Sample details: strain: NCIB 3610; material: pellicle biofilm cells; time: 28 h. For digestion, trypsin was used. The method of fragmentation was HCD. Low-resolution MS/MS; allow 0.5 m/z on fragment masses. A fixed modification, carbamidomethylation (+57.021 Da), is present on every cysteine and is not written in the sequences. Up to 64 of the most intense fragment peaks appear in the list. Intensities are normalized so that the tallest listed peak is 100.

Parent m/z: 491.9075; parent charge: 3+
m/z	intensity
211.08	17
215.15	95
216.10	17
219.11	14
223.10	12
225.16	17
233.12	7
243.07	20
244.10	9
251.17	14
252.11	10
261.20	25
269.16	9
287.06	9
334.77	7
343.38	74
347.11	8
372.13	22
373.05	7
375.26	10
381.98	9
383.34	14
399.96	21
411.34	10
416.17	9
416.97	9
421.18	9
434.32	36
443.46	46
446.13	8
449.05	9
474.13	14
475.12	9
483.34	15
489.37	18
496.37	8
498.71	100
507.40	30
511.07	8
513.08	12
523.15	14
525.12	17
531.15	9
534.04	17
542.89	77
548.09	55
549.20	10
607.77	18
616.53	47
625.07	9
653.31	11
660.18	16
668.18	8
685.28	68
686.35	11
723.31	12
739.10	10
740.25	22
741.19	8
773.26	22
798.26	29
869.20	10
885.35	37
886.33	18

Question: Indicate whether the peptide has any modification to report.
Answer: No, there is none to report.

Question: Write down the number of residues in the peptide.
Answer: Residue count: 13.

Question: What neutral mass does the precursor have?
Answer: The calculation (m/z − 1.00728) × 3 returns 1472.701 Da.

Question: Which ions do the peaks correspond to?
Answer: y4 at 434.32 | y5 at 548.09 | y6 at 685.28 | y6++ at 343.38 | y7 at 798.26 | y7++ at 399.96 | y8 at 885.35 | y8++ at 443.46 | y9++ at 507.40 | y10++ at 542.89 | y11++ at 616.53 | b2 at 243.07 | y4-H2O at 416.17 | y5-NH3 at 531.15 | b2-H2O at 225.16 | b3-H2O at 372.13 | a2 at 215.15 | b3-H2O M+1 at 373.05 | y6 M+1 at 686.35 | y8 M+1 at 886.33

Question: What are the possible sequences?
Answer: ELFAQSIHNGSDR
Est. probability: 99%

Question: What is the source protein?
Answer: Transcriptional activator RocR (rocR, P38022), residues 178 to 190.